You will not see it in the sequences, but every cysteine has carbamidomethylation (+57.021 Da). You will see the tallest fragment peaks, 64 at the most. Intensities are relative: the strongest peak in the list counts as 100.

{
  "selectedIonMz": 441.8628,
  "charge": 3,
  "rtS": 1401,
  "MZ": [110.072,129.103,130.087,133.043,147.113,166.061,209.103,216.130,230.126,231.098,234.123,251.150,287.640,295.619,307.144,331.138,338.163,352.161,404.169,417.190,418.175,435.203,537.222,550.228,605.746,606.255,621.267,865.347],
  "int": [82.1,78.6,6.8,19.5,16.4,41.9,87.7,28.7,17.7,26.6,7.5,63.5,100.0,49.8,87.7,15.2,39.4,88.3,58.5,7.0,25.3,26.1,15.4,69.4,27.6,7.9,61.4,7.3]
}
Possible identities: {"LHAHDEAN[+0.9840]QCK": "98%"}
Precursor mass error: -0.6 ppm
Backbone bonds with an ion: 9 of 10
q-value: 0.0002
From protein: Small ribosomal subunit protein uS17 (rpsQ, Q88QM6)
Organism: Pseudomonas putida
Stretches of unproven order: A3-H4
Identified fragments:
110.072,Imm-H
129.103,y1-H2O
130.087,y1-NH3
133.043,Imm-C(cam)
147.113,y1
209.103,internal HA
230.126,b4 2+
251.150,b2
287.640,b5 2+
307.144,y2
352.161,b6 2+
404.169,y10 3+
417.190,y3-H2O
418.175,y3-NH3
435.203,y3
537.222,y9 2+
550.228,y4
605.746,y10 2+
621.267,y5

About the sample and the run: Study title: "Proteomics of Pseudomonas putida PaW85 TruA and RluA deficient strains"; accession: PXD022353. The sample under study is from Pseudomonas putida KT2440. The sample: strain: PaW85 (KT2440 isogenic); material: whole cells; genotype: rluA deletion; medium: M9 glucose + casamino acids; time: mid-log phase. The protease used was trypsin. Instrument of acquisition: LTQ Orbitrap XL.